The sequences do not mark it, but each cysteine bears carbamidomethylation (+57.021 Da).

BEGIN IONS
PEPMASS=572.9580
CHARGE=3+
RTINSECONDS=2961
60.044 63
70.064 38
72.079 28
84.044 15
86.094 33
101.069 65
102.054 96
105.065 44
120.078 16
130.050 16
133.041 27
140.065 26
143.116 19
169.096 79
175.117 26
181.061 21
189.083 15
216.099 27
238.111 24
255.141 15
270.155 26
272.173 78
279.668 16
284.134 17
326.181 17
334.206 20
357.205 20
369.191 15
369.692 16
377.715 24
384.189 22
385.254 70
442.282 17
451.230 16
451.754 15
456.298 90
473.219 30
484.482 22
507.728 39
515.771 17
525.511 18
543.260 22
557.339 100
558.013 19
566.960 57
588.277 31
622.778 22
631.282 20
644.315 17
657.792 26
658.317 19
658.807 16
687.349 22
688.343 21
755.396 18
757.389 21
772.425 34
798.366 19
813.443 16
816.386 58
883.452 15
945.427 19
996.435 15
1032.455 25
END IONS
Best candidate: APTNGFVEESQTAIPR
Confidence: 0.98
Other candidates: none
Mods: none; Molecular formula: C74H117N21O26; Mass error: +2.5 ppm; Matched intensity: 61%; Backbone bonds with an ion: 12 of 15; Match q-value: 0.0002
Interpreted peaks: 175.117 (y1) | 272.173 (y2) | 385.254 (y3) | 456.298 (y4) | 557.339 (y5) | 772.425 (y7) | 515.771 (y9++) | 169.096 (b2) | 384.189 (b4) | 588.277 (b6) | 687.349 (b7) | 816.386 (b8) | 945.427 (b9) | 1032.455 (b10) | 255.141 (y2-NH3) | 755.396 (y7-NH3) | 377.715 (y7-H2O++) | 883.452 (y8-H2O) | 798.366 (b8-H2O) | 566.960 (prec-H2O+++) | 216.099 (TN internal) | 60.044 (S immonium) | 70.064 (P immonium) | 72.079 (V immonium) | 84.044 (E-H2O immonium) | 86.094 (L/I immonium) | 101.069 (Q immonium) | 102.054 (E immonium)

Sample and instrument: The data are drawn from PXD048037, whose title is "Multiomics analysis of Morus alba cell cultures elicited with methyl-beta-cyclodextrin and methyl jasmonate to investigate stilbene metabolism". Sample organism: Morus alba. Recorded for this sample: material: suspension culture cells; extract: total protein, phenol extraction, tryptic digest; time: 48 h. The proteins underwent trypsin digestion. Fragment spectra were generated by CID and measured on 6550 iFunnel Q-TOF LC/MS.